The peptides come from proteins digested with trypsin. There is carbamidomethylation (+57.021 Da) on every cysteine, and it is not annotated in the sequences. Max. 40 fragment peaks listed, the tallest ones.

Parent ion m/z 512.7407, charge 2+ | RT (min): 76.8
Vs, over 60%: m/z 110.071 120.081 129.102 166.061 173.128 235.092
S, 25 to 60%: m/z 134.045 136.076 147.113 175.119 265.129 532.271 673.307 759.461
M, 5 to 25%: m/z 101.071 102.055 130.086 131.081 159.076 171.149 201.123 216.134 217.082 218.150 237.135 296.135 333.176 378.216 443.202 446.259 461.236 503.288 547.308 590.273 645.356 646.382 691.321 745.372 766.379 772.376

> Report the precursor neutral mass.
1023.467 Da, calculated as (m/z − 1.00728) × 2.

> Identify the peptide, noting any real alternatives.
ASHFFTVTD - 0.99

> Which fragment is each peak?
134.045: y1, 235.092: y2, 159.076: b2, 296.135: b3, 443.202: b4, 590.273: b5, 691.321: b6, 217.082: y2-H2O, 673.307: b6-H2O, 772.376: b7-H2O, 131.081: a2, 110.071: Imm-H, 120.081: Imm-F